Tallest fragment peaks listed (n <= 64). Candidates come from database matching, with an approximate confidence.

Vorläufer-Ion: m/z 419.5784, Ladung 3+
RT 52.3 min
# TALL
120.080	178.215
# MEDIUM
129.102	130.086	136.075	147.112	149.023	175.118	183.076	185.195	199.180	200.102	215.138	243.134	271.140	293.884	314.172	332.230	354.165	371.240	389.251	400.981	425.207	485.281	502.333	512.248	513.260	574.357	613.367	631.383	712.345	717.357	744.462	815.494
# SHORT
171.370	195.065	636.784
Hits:
- AQLEALELK[GG]K (confidence 0.99)
PTMs: a diglycine remnant of ubiquitin on K9
Theoretical neutral mass: 1255.7136 Da
Matched intensity: 40%
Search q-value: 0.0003
From protein: Probable helicase with zinc finger domain (HELZ, P42694)
Position in protein: 1087-1096
Organism: Homo sapiens
Precursor neutral mass: 1255.713 Da
Annotated peaks: b2 200.102, y2 389.251, y1-18 129.102, y4 631.383, y6 815.494, b2-17 183.076, y3 502.333, y5 744.462, internal-LEA 314.172, b4-17 425.207, y4-18 613.367, y1-17 130.086, b5 513.260, y2-18 371.240, y1 147.112

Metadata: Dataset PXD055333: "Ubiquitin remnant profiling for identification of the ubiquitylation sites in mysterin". The biological source of the sample is Homo sapiens. The sample: strain: HEK293T; material: cells; genotype: mysterin RING finger mutant (H4014N) overexpression; extract: K-ε-GG ubiquitin remnant peptide enrichment. Proteins were cut into peptides with trypsin. Spectra were recorded on Orbitrap Fusion Lumos using HCD fragmentation.